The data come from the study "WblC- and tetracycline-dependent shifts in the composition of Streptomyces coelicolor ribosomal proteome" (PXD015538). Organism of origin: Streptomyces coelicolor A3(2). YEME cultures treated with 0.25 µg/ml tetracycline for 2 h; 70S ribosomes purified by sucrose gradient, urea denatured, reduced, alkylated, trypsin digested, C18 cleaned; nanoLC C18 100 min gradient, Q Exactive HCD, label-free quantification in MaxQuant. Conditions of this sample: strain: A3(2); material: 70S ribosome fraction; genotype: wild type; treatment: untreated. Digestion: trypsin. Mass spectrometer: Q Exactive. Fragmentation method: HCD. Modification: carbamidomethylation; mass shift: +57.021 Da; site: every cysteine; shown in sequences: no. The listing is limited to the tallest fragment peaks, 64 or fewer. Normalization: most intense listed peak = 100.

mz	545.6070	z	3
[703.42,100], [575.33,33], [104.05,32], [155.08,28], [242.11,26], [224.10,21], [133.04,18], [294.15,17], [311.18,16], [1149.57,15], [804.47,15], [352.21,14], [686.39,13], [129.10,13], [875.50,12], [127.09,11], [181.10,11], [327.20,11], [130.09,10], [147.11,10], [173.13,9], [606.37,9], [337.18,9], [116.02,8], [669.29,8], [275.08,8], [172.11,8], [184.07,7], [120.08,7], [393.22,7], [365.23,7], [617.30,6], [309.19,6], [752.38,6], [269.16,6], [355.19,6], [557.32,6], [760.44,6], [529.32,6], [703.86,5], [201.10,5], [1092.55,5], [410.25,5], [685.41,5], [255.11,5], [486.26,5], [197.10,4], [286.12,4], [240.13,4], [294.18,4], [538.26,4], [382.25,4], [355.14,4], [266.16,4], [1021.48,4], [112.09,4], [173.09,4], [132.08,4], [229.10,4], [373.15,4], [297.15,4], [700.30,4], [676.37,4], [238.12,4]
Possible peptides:
  MPGSIGGCATPGRVFK: firm
Molecular formula: C70H115N21O20S2 | Theoretical neutral mass: 1633.8069 Da | Mass error: -4.7 ppm | Matched intensity: 67% | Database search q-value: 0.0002 | Taxon: Streptomyces coelicolor | Order not fixed by the main ion series: G7-C8, G12-V14
What each peak is:
| m/z | ion |
|---|---|
| 147.11 | y1 |
| 294.18 | y2 |
| 606.37 | y5 |
| 703.42 | y6 |
| 352.21 | y6++ |
| 804.47 | y7 |
| 875.50 | y8 |
| 1092.55 | y10 |
| 1149.57 | y11 |
| 703.86 | y14++ |
| 752.38 | y15++ |
| 229.10 | b2 |
| 286.12 | b3 |
| 373.15 | b4 |
| 129.10 | y1-H2O |
| 130.09 | y1-NH3 |
| 686.39 | y6-NH3 |
| 355.14 | b4-H2O |
| 201.10 | a2 |
| 127.09 | internal-PG-CO |
| 155.08 | internal-PG |
| 173.09 | internal-AT |
| 224.10 | internal-PGS-H2O |
| 242.11 | internal-PGS |
| 275.08 | internal-GGC |
| 311.18 | internal-PGR |
| 355.19 | internal-PGSI |
| 410.25 | internal-PGRV |
| 557.32 | internal-PGRVF |
| 104.05 | imm. M |
| 112.09 | imm. R-NH3 |
| 120.08 | imm. F |
| 133.04 | imm. C(cam) |